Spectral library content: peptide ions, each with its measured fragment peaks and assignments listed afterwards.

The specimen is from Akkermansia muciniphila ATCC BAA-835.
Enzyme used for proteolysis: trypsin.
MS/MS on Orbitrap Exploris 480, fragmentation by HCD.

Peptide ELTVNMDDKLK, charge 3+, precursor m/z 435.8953
> 102.055: 98 a1
> 104.053: 142 M immonium
> 129.066: 67
> 129.102: 255 y1-18
> 130.086: 81 y1-17
> 141.066: 54
> 147.113: 145 y1
> 155.118: 60
> 170.093: 90
> 173.128: 1000 TV-28 internal
> 197.128: 711
> 201.123: 238 TV internal
> 214.118: 86 VN internal
> 215.139: 387 a2
> 218.096: 86 NM-28 internal
> 225.124: 136 b2-18
> 246.091: 60 NM internal
> 252.163: 83 y4^2+
> 260.197: 90 y2
> 315.167: 73 TVN internal
> 326.171: 140 b3-18
> 375.195: 84 y6^2+
> 379.235: 207
> 385.705: 64
> 388.292: 105 y3
> 423.707: 78 y7-17^2+
> 432.219: 313 y7^2+
> 473.242: 57 y8-17^2+
> 481.751: 150 y8^2+
> 503.319: 162 y4
> 521.270: 65
> 532.277: 128 y9^2+
> 600.337: 59 y5-18
> 618.346: 438 y5
> 717.323: 97
> 749.386: 329 y6
> 759.374: 84
> 846.401: 131 y7-17
> 863.430: 728 y7
> 874.402: 56
ID confidence: 99%

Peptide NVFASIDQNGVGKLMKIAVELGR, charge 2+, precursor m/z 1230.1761
> 110.072: 138
> 120.081: 143 F immonium
> 129.102: 233
> 136.692: 137
> 136.748: 366
> 136.804: 140
> 175.119: 134 y1
> 186.123: 193 a2
> 214.119: 191 b2
> 272.171: 240
> 345.224: 207 y3
> 361.187: 244 b3
> 432.224: 151 b4
> 474.269: 233 y4
> 501.248: 141 b5-18
> 519.258: 162 b5
> 644.376: 444 y6
> 757.457: 225 y7
> 848.490: 133 y16-17^2+
> 848.980: 147
> 856.992: 252 y16^2+
> 885.554: 159 y8
> 914.514: 133 y17^2+
> 1014.566: 218 y19^2+
> 1016.581: 196 y9
> 1050.083: 163 y20^2+
> 1050.585: 234 y20^2+ isotope
> 1123.628: 246 y21^2+
> 1124.111: 489
> 1129.691: 210 y10
> 1130.679: 131
> 1187.614: 121
> 1202.626: 136
> 1212.627: 151
> 1221.168: 172 parent-18^2+
> 1221.662: 1000 parent-17^2+
> 1314.807: 380 y12
> 1395.700: 128
> 1470.894: 138 y14
> 1471.866: 128
ID confidence: 99%